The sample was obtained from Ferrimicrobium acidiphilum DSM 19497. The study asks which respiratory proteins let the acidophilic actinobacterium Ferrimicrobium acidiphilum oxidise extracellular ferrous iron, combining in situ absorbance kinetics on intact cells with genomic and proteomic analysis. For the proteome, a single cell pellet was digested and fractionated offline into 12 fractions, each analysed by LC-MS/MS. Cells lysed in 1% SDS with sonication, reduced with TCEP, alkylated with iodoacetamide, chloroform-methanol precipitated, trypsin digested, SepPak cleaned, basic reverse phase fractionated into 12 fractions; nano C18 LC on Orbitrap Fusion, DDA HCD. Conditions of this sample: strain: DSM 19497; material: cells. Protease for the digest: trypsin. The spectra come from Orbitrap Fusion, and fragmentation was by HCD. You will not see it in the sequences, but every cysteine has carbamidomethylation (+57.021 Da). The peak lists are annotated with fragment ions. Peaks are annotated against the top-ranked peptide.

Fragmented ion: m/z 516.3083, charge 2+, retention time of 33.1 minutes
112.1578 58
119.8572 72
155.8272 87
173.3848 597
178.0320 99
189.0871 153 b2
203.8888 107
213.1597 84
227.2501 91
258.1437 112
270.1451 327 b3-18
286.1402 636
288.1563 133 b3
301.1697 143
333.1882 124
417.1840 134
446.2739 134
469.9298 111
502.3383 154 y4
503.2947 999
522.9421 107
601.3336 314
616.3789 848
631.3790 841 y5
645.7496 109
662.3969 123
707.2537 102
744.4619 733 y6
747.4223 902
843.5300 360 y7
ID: TSVIEITRL (0.99)
PTMs: none; Formula: C45H82N12O15; Monoisotopic mass: 1030.6023 Da; Error: -0.2 ppm; Bonds covered: 4 of 8; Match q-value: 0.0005; Order taken from the database: T1-S2, I6-L9